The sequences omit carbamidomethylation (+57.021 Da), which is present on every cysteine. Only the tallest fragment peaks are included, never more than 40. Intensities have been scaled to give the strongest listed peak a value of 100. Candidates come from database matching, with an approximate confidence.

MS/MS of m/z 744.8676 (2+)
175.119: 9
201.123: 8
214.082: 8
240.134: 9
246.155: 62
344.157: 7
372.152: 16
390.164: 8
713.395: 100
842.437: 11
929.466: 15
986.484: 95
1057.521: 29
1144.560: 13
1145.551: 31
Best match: ISGSSAGSEPIAADAR
Assignment confidence: 99%
Other possibilities: none
Molecular formula: C60H101N19O25
Calculated monoisotopic mass: 1487.7216 Da
Precursor mass error: -0.6 ppm
Stretches of unproven order: I1-S2, G3-S4, S5-G7, P10-I11, A13-D14
Peaks accounted for:
y1	175.119
b2	201.123
b3-H2O	240.134
y2	246.155
y3-NH3	344.157
y7	713.395
y8	842.437
y9	929.466
b11	986.484
b12	1057.521
y12	1144.560

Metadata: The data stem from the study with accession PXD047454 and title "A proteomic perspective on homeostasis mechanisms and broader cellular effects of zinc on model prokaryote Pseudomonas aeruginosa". Sample species: Pseudomonas aeruginosa PAO1. Recorded for this sample: material: cells; medium: M9 minimal medium; time: 16 h (mid-log phase). The digesting enzyme was trypsin. The instrument was Q Exactive.